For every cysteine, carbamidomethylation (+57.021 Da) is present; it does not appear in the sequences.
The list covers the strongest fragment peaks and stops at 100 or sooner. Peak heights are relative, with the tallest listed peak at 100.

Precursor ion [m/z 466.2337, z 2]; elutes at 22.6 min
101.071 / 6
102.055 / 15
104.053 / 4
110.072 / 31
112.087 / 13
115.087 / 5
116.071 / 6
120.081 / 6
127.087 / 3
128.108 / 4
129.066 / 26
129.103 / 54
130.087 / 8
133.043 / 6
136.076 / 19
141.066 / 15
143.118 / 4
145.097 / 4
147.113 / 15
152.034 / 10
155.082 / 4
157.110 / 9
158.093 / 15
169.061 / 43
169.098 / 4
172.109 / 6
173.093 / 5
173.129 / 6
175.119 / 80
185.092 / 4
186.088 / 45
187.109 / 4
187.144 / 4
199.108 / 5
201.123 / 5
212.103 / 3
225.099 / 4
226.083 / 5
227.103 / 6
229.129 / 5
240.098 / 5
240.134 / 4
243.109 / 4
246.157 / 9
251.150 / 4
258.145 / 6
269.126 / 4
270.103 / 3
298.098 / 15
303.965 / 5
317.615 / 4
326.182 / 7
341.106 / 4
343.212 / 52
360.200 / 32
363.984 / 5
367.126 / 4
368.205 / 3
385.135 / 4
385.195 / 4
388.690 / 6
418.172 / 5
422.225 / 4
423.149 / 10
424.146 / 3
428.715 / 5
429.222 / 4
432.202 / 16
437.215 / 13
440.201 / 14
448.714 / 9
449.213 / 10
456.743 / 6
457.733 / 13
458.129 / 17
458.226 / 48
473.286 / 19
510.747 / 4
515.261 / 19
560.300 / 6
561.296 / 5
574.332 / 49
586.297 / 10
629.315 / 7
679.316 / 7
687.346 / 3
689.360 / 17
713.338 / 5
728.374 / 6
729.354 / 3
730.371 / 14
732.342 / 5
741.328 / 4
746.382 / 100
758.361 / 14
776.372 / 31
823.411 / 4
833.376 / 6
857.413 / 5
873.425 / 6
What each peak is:
| m/z | ion |
|---|---|
| 175.119 | y1 +R |
| 246.157 | y2 +A |
| 360.200 | y3 +N |
| 473.286 | y4 +I |
| 574.332 | y5 +T |
| 689.360 | y6 +D |
| 746.382 | y7 +G |
| 186.088 | b2 +GQ |
| 243.109 | b3 +G |
| 157.110 | y1-H2O |
| 229.129 | y2-NH3 |
| 728.374 | y7-H2O |
| 729.354 | y7-NH3 |
| 857.413 | y8-NH3 |
| 428.715 | y8-H2O^2 |
| 169.061 | b2-NH3 |
| 225.099 | b3-H2O |
| 226.083 | b3-NH3 |
| 158.093 | a2 |
| 101.071 | imm(Q) |
| 112.087 | imm(R-NH3) |
Proposed peptides:
1. GQGDTINAR (near certain, 99%)
Mods: none
Chemical formula: C36H62N14O15
Precursor mass error: +1.0 ppm
Cleavages seen: 7 of 8
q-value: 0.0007
Neutral mass: 930.453 Da
Order not fixed by the main ion series: G1-Q2
Probably mixed in: RPNFNER (2+, m/z 466.74): b3 368.205, b5 629.315, y5 679.316, b6 758.361, y6 776.372

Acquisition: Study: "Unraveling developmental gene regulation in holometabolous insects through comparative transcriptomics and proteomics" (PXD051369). The analysed material came from Bombyx mori. Sample details: material: whole animal; time: pupa, day 3 post-pupation; stage: pupa. Proteins were subjected to digestion with trypsin. Setup: Orbitrap Exploris 480, HCD.